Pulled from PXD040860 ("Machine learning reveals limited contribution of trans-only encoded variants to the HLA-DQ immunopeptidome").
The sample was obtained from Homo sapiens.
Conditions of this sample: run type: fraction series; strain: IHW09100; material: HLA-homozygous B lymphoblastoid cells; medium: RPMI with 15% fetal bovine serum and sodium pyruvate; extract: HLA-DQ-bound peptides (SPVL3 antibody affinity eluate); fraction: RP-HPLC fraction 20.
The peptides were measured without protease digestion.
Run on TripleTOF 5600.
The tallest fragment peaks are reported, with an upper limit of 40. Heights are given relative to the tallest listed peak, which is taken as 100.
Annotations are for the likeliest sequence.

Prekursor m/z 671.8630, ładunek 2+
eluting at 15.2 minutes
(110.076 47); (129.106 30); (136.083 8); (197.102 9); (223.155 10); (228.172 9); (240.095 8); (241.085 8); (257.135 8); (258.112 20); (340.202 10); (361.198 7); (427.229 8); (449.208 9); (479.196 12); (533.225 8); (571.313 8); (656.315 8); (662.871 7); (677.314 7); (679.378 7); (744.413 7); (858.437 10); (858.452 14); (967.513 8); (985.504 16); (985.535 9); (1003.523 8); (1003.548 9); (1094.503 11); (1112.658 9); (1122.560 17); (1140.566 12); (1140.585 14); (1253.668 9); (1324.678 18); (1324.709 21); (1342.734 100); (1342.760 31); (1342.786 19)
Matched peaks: 340.20 (y3 +HIA) | 427.23 (y4 +S) | 744.41 (y7 +FVA) | 858.45 (y8 +N) | 258.11 (b2 +EQ) | 1003.52 (b9) | 1140.59 (b10 +H) | 1253.67 (b11 +I) | 240.10 (b2-H2O) | 241.09 (b2-NH3) | 985.50 (b9-H2O) | 1122.56 (b10-H2O) | 662.87 (p-H2O(2+)) | 1342.73 (p)
Possible peptides:
#1 EQVKNFVASHIA: confident
Modifications: none; Precursor error: +5.5 ppm; Explained intensity: 42%; Cleavages seen: 7 of 11; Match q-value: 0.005; Source protein: Apolipoprotein B-100 (APOB, P04114); Order not fixed by the main ion series: E1-Q2, V3-K4, F6-A8